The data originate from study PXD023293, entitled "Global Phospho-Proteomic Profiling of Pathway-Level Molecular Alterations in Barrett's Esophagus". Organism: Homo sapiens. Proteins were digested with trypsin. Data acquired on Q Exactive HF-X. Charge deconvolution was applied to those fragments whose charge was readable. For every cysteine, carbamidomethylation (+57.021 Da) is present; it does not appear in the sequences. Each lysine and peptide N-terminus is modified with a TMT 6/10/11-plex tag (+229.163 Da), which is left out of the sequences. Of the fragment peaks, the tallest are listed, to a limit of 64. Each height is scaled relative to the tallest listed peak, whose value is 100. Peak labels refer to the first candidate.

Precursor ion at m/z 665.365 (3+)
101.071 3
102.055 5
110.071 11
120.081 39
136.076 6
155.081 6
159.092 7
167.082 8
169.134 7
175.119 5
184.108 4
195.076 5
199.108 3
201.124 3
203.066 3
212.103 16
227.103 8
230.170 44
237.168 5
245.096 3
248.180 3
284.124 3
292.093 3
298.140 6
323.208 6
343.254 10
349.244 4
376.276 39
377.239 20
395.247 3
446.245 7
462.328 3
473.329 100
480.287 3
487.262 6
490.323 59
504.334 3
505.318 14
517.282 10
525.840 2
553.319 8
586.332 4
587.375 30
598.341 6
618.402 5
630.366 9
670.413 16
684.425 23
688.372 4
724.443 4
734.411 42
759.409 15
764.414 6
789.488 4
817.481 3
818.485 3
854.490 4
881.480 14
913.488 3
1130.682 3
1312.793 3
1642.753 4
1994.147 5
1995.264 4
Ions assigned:
  376.276 y1
  473.329 y2
  237.168 y2++
  684.425 y4
  913.488 y6
  377.239 b1
  490.323 b2
  587.375 b3
  734.411 b4
  881.480 b5
  670.413 b4-CH4SO
  817.481 b5-CH4SO
  349.244 a1
  462.328 a2
  184.108 int NP-CO
  201.124 int LS
  203.066 int SD
  212.103 int NP
  245.096 int PM(+15.99)
  120.081 F immonium
  230.170 intact tag
  818.485 b5-CH4SO isotope
Candidate: FLPM(+15.99)FLSDNPNPK, almost certain
Calculated mass: 1993.0749 Da
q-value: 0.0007
Source protein: NPC intracellular cholesterol transporter 1 (NPC1, O15118)
Observed mass: 1993.073 Da